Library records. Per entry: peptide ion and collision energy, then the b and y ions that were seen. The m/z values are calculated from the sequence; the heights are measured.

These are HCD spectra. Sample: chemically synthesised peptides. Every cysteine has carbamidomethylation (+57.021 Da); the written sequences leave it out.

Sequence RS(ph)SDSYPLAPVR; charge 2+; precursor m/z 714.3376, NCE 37
175.119, 77 = y1
371.240, 26 = y3
442.277, 14 = y4
526.166, 10 = b4
555.361, 5 = y5
652.414, 43 = y6
776.261, 7 = b6
815.477, 22 = y7
902.509, 100 = y8
1017.536, 23 = y9
1057.435, 9 = b9
1104.568, 8 = y10

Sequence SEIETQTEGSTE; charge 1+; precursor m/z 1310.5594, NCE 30
217.082, 98 = b2
249.108, 27 = y2
330.166, 100 = b3
459.209, 92 = b4
522.204, 23 = y5
560.256, 56 = b5
623.252, 53 = y6
688.315, 29 = b6
751.310, 29 = y7
789.362, 74 = b7
852.358, 23 = y8

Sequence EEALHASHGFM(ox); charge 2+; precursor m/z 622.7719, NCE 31
166.053, 100 = y1
259.092, 12 = b2
313.122, 12 = y2
330.130, 20 = b3
369.674, 3 = b7++
370.143, 9 = y3
401.669, 11 = y7++
443.214, 4 = b4
458.211, 20 = y8++
466.715, 17 = b9++
493.729, 13 = y9++
507.202, 6 = y4
540.249, 12 = b10++
558.251, 5 = y10++
580.273, 6 = b5
594.234, 8 = y5
651.310, 5 = b6
665.271, 16 = y6
738.342, 11 = b7
802.330, 27 = y7
875.401, 5 = b8
915.414, 12 = y8
932.422, 7 = b9
986.451, 6 = y9
1079.490, 10 = b10